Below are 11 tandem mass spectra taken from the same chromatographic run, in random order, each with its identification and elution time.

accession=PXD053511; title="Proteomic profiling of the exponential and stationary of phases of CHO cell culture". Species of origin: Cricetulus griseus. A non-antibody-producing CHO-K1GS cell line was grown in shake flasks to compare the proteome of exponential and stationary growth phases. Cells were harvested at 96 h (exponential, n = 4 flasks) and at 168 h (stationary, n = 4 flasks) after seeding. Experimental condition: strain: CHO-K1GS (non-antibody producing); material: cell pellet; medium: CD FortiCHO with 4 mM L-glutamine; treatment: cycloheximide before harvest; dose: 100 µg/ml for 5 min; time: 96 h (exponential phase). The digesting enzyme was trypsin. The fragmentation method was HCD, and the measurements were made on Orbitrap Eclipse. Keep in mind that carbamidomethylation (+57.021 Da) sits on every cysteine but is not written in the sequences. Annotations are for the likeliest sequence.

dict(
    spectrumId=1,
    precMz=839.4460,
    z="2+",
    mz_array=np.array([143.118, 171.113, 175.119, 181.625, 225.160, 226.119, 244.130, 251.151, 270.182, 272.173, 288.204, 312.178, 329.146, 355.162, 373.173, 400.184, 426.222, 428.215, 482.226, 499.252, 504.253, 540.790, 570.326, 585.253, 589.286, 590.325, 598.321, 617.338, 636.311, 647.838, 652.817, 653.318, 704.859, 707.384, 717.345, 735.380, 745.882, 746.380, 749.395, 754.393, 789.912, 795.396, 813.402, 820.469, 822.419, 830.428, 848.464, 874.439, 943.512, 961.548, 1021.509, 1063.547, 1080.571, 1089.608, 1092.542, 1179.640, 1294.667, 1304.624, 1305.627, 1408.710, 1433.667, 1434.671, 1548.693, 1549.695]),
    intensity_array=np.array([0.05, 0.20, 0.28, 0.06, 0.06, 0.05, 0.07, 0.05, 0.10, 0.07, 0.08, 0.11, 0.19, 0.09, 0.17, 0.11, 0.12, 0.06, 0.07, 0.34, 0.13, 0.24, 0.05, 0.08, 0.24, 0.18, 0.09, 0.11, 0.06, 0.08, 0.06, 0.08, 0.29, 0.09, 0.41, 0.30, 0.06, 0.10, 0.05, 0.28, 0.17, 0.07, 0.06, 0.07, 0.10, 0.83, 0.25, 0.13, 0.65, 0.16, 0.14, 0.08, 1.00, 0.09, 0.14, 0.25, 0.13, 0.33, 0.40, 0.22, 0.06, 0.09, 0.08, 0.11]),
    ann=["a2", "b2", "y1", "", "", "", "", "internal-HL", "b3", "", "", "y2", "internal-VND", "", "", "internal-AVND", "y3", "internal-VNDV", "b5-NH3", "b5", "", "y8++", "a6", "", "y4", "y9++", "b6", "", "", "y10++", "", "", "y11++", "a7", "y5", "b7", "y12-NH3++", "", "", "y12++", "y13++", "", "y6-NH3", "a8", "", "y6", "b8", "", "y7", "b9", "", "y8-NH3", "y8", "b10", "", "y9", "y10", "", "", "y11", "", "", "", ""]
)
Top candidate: VAVNDVHLLQYNHR
Probability: 99%
Another precursor seems to contribute: KDEPDAFQELGTGNR [z=2] - b2 244.130, b3 373.173, y5 504.253, b5 585.253, y6 617.338, y7 746.380, y8 874.439, y9 1021.509, y10 1092.542, y12 1304.624, y13 1433.667, y14 1548.693
RT (min): 44.2

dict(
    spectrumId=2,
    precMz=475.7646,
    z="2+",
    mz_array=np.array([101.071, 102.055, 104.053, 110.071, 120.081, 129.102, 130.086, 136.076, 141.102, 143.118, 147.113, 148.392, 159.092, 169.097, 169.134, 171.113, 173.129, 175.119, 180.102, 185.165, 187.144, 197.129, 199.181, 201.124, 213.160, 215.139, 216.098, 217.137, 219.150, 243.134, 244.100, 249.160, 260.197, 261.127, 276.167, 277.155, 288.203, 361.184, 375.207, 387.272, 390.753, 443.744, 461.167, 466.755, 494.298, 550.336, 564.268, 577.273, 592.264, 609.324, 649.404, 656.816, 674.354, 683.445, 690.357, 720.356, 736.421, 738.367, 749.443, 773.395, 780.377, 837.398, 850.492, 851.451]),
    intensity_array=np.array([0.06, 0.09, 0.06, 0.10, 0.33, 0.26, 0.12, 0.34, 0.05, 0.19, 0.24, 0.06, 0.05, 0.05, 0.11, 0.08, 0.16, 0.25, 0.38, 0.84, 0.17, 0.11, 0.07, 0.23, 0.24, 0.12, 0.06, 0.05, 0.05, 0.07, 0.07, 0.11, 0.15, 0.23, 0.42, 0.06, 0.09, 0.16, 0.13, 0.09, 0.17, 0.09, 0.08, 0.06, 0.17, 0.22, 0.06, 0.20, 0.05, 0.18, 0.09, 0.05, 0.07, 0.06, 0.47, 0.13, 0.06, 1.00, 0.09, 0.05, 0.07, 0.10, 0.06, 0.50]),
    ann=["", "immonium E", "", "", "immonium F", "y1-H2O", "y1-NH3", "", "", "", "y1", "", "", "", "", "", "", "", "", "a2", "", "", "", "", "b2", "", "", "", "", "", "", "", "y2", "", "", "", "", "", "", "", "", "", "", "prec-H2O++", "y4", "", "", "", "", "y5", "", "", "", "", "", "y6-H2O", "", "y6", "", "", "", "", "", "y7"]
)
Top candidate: VLEDSFLK
Probability: 99%
RT (min): 56.5

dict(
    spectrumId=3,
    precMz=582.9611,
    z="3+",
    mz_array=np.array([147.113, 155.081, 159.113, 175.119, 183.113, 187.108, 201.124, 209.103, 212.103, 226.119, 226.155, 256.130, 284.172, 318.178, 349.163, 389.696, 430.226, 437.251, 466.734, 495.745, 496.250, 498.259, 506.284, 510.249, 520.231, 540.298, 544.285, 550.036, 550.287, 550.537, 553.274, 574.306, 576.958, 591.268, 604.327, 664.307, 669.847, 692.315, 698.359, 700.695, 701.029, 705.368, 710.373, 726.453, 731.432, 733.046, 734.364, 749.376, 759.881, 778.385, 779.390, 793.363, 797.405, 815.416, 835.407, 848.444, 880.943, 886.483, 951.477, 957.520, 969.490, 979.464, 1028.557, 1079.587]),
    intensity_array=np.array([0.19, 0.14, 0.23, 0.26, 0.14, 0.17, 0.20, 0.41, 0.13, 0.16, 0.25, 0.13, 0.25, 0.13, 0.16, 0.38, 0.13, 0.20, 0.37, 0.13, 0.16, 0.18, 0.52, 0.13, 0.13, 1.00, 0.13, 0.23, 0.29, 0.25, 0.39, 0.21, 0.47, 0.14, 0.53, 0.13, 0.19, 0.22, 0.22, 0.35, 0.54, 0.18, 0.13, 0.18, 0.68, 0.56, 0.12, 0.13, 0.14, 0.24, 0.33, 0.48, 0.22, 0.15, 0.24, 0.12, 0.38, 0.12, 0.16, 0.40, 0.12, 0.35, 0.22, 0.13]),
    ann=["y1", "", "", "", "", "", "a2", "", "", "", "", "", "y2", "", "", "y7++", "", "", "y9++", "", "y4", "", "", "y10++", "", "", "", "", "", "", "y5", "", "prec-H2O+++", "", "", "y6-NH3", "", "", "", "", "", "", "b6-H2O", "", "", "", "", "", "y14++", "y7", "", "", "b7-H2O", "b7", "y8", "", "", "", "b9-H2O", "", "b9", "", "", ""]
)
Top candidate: EVEKLESPGPQGPDHK
Probability: 99%
Another precursor seems to contribute: HAACPVLVGNK [z=2] - b2 209.103, y3 318.178, y7 726.453, b7 749.376, b8 848.444, y8 886.483, y9 957.520, y10 1028.557
RT (min): 22.3

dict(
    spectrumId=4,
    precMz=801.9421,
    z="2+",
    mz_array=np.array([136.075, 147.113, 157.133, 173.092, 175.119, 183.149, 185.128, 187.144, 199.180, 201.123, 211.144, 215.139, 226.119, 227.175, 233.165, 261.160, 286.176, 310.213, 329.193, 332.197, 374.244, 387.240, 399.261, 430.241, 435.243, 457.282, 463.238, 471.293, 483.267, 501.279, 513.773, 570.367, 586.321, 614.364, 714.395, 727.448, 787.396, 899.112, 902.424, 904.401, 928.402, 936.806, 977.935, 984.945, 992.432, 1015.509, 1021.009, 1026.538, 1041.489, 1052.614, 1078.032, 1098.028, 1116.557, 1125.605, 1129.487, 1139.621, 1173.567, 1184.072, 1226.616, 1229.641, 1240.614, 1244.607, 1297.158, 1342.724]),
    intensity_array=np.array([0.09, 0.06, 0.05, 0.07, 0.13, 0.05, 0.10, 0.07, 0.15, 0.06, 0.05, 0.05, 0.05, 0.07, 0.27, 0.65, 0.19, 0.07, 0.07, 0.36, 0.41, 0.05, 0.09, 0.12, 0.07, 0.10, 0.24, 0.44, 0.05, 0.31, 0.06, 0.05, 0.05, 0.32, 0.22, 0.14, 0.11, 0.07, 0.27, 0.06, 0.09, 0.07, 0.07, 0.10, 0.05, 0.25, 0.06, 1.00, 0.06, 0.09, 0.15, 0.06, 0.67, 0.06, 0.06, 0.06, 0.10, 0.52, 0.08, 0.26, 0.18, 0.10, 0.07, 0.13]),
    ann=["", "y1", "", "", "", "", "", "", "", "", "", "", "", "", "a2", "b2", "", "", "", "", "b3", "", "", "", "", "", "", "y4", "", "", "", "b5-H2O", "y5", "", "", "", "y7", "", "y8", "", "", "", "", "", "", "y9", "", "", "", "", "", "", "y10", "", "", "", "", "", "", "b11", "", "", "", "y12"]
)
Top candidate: IFLITLDNSDPNLK
Probability: 99%
Another precursor seems to contribute: TALILGGDKMEDQFAALHENPDIIIATPGR [z=4] - b2 173.092, y1 175.119, b3 286.176, y3 329.193, b4 399.261, y4 430.241, y5 501.279, y6 614.364, y7 727.448, y10 1052.614
RT (min): 89.5

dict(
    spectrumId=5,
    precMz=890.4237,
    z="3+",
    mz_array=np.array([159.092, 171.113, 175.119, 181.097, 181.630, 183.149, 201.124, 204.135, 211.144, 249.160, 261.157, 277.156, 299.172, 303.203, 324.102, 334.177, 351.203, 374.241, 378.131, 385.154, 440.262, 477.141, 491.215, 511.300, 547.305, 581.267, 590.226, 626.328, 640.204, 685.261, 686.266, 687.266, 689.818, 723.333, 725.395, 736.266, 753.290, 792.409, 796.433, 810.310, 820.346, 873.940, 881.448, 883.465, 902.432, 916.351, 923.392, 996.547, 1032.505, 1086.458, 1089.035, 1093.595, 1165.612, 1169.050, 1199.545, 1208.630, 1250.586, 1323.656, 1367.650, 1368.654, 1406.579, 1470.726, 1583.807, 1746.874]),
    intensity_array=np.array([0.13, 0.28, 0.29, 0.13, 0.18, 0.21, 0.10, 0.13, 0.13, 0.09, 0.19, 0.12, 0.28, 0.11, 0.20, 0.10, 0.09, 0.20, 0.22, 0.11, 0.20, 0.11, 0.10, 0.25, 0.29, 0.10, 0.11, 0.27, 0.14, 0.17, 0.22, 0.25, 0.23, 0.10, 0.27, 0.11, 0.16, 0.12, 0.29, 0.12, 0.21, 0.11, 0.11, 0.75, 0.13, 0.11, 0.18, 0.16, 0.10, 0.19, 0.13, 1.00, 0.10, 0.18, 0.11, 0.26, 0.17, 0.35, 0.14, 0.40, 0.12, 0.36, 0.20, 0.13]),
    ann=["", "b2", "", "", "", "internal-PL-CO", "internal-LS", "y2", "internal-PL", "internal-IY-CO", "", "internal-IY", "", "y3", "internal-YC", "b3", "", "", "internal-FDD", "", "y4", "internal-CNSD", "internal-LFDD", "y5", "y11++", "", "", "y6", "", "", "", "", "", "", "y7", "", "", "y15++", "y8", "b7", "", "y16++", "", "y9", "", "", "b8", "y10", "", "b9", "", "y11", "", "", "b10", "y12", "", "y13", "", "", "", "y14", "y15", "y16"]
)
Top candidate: AVYCNSDIYLFDDPLSAVDAHVGK
Probability: 99%
RT (min): 94.9

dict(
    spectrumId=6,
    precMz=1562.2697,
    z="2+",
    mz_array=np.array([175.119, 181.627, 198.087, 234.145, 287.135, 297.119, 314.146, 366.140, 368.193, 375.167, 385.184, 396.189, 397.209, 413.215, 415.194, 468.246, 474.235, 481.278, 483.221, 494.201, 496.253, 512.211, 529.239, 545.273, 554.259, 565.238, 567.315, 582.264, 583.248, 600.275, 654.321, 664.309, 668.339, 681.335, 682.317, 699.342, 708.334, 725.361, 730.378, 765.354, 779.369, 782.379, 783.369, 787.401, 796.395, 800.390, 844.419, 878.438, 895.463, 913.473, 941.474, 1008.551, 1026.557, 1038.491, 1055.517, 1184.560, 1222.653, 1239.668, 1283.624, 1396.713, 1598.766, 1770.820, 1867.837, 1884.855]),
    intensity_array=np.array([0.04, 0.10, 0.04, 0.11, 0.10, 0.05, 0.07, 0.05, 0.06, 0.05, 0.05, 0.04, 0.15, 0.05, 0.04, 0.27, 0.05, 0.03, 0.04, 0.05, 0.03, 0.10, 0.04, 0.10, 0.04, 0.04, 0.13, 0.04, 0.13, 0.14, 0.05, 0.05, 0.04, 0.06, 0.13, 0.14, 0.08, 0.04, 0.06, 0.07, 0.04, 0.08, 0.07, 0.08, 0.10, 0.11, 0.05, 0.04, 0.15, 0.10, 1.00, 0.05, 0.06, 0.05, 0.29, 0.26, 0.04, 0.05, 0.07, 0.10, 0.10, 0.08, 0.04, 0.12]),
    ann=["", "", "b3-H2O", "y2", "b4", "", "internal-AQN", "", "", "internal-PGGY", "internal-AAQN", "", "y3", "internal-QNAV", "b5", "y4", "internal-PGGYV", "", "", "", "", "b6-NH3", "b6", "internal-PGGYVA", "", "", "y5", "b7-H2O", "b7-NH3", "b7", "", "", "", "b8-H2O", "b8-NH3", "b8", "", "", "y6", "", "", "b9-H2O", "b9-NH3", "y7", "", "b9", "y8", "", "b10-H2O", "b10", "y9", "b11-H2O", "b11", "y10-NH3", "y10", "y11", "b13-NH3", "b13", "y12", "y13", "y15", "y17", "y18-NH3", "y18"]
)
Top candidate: GSAAQNAVTIINVNGDSDLVENPGGYVAYSK
Probability: 99%
RT (min): 87.7

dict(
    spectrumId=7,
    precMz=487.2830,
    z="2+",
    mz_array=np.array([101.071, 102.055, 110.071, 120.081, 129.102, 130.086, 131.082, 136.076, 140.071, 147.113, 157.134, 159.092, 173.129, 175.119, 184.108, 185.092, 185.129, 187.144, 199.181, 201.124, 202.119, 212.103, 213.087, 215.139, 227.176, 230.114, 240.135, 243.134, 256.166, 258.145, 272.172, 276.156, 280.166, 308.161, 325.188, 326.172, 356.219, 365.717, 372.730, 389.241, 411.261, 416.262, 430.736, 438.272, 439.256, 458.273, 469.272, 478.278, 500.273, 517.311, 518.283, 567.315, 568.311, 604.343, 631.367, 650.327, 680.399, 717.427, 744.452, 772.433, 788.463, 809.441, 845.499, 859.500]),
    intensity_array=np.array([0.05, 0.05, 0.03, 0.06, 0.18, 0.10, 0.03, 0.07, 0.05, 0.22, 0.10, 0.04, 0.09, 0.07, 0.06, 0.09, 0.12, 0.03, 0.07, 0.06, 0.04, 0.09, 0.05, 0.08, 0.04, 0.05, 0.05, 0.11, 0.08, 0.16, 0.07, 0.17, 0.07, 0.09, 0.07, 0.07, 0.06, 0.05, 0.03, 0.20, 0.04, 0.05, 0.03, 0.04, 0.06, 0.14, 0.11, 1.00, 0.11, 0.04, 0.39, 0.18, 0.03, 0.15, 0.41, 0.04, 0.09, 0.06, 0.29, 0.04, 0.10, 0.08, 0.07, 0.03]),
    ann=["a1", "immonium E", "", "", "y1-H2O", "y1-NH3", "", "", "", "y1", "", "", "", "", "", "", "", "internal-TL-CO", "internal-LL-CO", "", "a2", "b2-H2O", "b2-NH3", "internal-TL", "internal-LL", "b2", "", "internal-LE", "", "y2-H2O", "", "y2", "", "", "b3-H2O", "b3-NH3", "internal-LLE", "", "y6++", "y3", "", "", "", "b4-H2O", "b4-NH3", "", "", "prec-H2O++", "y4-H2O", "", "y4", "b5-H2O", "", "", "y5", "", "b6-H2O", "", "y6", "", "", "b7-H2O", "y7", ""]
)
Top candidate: QTLLEIEK
Probability: 99%
Another precursor seems to contribute: LAALSASLAR [z=2] - y1 175.119, b2 185.129, b3 256.166, y5 517.311, y6 604.343, y7 717.427, y8 788.463, y9 859.500
RT (min): 49.1

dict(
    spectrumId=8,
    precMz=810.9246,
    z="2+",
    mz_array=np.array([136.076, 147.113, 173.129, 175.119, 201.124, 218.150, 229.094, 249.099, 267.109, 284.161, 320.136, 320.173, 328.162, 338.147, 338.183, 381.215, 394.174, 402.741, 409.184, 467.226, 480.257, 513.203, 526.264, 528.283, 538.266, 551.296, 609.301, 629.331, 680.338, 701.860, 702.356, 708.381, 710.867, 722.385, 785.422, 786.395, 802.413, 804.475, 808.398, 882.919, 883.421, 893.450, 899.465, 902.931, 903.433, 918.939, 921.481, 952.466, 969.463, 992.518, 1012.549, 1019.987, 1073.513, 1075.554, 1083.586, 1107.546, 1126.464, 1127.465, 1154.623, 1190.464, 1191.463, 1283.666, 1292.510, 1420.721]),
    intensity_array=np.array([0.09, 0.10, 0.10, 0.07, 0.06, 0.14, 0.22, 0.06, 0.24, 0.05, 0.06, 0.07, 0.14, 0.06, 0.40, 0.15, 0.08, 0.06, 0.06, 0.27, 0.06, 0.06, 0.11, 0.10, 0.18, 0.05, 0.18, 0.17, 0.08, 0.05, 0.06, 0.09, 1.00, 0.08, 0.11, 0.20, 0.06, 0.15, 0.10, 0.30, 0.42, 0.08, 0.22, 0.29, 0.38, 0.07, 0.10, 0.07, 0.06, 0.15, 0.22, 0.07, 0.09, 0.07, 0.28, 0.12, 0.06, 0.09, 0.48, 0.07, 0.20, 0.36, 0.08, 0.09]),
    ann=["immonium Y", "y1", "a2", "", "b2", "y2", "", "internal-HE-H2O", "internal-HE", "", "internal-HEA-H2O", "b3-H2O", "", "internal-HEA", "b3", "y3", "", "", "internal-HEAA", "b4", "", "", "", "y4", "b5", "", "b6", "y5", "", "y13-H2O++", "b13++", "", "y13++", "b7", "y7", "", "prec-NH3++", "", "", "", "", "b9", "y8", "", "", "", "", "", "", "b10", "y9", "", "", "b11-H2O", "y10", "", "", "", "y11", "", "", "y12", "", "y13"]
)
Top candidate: TVHEAALNGVTFYAK
Probability: 99%
RT (min): 50.8

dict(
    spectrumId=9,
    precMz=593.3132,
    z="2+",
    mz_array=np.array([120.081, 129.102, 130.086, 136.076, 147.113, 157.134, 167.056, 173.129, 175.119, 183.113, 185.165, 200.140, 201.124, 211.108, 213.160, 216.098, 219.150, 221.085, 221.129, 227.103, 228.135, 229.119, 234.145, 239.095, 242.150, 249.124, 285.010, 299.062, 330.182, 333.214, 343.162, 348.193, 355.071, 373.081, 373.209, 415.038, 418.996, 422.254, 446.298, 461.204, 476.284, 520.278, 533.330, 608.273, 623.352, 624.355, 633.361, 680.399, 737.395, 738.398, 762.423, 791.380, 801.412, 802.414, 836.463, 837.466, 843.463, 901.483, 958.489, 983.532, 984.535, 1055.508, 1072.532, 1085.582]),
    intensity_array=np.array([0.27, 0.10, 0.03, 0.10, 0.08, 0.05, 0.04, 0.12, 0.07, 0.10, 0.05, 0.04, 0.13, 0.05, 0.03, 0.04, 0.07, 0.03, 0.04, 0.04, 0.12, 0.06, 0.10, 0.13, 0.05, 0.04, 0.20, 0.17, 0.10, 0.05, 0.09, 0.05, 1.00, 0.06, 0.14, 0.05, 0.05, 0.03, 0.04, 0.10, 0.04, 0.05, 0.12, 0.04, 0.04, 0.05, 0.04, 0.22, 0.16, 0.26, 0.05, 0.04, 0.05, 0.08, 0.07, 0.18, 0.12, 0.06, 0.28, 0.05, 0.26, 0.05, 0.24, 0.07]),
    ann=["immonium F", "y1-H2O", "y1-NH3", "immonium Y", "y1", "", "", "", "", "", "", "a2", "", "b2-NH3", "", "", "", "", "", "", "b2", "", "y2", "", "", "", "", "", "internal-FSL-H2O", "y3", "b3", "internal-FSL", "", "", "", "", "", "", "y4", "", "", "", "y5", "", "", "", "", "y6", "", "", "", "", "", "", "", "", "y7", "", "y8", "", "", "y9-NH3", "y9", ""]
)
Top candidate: INDYFSLVSK
Probability: 99%
Another precursor seems to contribute: KSQASGIEVIQLFPEK [z=3] - y3 373.209, y4 520.278, y5 633.361, b8 801.412
RT (min): 70.7

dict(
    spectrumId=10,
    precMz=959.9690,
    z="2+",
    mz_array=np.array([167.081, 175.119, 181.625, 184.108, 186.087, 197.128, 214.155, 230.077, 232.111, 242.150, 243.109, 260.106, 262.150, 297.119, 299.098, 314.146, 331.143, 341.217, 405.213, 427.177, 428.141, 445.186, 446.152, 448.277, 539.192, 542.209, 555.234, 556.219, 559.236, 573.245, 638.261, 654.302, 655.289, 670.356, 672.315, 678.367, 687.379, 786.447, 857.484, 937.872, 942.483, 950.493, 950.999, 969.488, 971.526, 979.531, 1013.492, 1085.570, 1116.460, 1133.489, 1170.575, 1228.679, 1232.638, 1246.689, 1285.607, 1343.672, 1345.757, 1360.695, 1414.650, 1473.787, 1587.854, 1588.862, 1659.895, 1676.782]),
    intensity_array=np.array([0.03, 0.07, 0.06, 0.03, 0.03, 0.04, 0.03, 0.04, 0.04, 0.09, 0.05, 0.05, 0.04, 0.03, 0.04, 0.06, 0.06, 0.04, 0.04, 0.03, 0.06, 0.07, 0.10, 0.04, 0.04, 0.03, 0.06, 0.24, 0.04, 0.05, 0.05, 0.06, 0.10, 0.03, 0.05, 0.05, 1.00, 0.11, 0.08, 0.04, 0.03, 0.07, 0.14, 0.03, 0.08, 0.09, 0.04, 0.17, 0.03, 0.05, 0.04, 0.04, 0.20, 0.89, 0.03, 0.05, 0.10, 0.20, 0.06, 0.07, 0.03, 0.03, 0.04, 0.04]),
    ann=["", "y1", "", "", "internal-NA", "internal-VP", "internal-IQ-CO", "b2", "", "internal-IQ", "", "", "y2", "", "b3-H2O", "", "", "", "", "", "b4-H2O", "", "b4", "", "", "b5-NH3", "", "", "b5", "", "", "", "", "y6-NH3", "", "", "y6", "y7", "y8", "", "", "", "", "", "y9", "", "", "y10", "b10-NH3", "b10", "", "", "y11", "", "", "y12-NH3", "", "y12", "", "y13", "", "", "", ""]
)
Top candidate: DNSEIQFNNAVPTNLSR
Probability: 99%
RT (min): 70.5

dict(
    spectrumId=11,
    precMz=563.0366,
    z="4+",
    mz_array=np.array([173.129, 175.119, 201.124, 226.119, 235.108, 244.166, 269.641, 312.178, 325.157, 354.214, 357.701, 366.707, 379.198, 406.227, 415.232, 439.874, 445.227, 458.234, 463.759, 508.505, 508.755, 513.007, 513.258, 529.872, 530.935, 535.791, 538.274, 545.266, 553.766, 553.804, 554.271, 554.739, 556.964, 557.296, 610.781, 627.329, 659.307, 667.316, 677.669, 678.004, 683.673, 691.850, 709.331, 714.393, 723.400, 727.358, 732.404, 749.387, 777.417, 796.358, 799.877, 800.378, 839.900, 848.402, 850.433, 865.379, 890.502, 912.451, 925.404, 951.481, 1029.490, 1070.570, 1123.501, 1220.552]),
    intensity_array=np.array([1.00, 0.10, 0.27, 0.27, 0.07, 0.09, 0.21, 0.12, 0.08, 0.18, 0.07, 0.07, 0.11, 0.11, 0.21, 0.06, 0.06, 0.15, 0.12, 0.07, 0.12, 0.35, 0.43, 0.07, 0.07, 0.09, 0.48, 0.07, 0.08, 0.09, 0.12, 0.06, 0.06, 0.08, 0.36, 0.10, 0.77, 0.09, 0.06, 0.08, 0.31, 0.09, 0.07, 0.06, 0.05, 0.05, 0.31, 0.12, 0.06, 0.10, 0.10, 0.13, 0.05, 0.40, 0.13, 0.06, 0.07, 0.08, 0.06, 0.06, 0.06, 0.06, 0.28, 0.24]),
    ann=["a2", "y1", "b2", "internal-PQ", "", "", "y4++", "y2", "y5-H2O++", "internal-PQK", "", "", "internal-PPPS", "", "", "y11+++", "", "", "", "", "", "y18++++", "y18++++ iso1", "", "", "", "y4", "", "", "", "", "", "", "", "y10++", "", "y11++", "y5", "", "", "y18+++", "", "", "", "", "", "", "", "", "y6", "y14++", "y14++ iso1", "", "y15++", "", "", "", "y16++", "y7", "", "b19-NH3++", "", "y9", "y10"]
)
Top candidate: TVPQKPPPSPPPTEEEPEHR
Probability: 99%
RT (min): 25.4